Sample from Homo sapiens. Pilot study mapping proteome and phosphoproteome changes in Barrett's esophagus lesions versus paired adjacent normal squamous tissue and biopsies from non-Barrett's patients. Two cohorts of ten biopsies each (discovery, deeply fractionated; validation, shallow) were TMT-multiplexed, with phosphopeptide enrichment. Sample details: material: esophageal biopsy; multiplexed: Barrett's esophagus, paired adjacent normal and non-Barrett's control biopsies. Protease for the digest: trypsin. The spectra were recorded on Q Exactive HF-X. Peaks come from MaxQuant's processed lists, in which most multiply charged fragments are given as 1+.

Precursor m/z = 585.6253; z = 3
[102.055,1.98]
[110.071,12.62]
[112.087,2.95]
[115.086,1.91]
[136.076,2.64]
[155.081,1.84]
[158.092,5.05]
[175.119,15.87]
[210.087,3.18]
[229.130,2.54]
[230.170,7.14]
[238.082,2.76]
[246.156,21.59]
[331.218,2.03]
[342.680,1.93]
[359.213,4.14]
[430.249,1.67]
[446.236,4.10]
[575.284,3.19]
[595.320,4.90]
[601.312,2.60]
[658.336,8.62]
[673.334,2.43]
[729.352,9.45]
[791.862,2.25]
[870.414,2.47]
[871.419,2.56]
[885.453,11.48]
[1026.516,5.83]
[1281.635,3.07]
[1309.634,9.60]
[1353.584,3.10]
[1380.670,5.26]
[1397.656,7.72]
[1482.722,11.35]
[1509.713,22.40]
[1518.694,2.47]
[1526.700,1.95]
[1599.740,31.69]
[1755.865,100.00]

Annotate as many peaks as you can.
175.119 (y1); 246.156 (y2); 446.236 (y4); 575.284 (y5); 729.352 (y7); 885.453 (y8); 359.213 (b1); 430.249 (b2); 601.312 (b5); 658.336 (b6); 870.414 (b8); 1026.516 (b9); 1309.634 (b12); 1380.670 (b13); 1509.713 (b14); 158.092 (y1-NH3); 229.130 (y2-NH3); 331.218 (a1); 1281.635 (a12); 102.055 (immonium E); 112.087 (immonium R-NH3); 230.170 (whole tag); 871.419 (b8 isotope)

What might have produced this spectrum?
(tmt)-EAGGGGPDRGPEAEAR
Assignment confidence: 99%
Also possible: none

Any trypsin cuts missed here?
The number of missed sites is 1: after R9.